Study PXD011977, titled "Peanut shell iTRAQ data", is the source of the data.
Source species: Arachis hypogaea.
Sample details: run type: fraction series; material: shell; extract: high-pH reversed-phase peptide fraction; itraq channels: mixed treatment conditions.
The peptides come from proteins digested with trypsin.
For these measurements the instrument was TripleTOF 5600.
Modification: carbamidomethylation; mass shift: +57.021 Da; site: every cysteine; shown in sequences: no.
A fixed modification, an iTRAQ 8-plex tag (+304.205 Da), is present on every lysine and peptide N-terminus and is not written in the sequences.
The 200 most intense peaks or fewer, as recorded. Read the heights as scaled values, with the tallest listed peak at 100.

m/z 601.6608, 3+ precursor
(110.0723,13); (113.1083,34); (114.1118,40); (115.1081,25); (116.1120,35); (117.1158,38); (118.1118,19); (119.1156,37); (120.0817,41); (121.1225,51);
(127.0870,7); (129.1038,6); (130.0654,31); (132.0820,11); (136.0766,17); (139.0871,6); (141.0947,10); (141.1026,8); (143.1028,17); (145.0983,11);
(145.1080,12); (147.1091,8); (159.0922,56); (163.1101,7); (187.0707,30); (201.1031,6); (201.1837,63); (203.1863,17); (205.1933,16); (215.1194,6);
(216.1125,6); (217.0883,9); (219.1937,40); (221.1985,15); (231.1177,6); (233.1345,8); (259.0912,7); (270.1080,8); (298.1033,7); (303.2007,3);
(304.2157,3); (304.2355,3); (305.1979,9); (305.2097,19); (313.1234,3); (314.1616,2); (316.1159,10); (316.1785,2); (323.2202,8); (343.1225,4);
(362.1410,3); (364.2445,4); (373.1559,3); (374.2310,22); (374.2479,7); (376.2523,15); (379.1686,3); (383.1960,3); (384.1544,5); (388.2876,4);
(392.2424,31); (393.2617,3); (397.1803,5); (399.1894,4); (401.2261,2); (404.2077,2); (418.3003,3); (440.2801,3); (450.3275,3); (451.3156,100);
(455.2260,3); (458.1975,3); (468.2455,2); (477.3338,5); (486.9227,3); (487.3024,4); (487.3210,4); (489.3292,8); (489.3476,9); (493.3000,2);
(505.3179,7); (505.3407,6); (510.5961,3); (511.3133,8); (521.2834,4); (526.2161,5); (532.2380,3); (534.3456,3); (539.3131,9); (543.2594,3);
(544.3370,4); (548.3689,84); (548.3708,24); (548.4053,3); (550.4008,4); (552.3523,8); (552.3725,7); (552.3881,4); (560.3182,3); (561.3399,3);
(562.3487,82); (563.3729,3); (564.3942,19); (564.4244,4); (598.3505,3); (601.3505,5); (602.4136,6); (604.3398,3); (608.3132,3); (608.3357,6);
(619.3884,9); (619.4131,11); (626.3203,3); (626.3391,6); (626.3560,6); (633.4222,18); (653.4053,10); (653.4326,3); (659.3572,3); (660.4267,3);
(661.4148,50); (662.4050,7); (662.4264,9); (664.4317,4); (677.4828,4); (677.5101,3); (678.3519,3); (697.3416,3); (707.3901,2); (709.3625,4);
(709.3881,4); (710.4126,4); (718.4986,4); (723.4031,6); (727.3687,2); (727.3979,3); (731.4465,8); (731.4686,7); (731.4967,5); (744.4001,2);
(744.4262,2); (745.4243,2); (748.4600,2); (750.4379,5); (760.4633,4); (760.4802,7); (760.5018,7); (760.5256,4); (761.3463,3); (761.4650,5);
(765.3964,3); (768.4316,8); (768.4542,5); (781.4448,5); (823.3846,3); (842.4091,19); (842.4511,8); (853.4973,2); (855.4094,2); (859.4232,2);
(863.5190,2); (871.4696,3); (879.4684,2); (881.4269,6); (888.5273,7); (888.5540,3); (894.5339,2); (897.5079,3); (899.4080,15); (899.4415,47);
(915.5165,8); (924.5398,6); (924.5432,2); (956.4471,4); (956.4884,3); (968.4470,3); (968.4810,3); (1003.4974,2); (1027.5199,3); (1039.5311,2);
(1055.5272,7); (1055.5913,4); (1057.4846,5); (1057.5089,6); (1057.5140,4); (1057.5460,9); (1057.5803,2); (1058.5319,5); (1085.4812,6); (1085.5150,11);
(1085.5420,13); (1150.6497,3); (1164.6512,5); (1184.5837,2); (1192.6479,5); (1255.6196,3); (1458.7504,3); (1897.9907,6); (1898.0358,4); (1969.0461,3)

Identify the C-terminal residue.
It is lysine (K).

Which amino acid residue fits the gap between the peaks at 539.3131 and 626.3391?
The peaks are 87.0260 apart, matching serine (S) with residue mass 87.0320.

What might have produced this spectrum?
SFSTDGWVAPK
Probability: 0.99
Runners-up: none in contention

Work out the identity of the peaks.
reporter ion = 113.1083; reporter ion = 114.1118; reporter ion = 115.1081; reporter ion = 116.1120; reporter ion = 117.1158; reporter ion = 118.1118; reporter ion = 119.1156; reporter ion = 121.1225; imm W = 159.0922; intact tag = 305.2097; a1 = 364.2445; b1 = 392.2424; y1 = 451.3156; internal-DGWV = 458.1975; a2 = 511.3133; b2 = 539.3131; y2 = 548.3708; a3 = 598.3505; b3-18 = 608.3357; y3 = 619.4131; b3 = 626.3391; b4-18 = 709.3881; b4 = 727.3979; b5 = 842.4091; b6-18 = 881.4269; b6 = 899.4415; a7 = 1057.5140; b7 = 1085.5150; b8 = 1184.5837; b9 = 1255.6196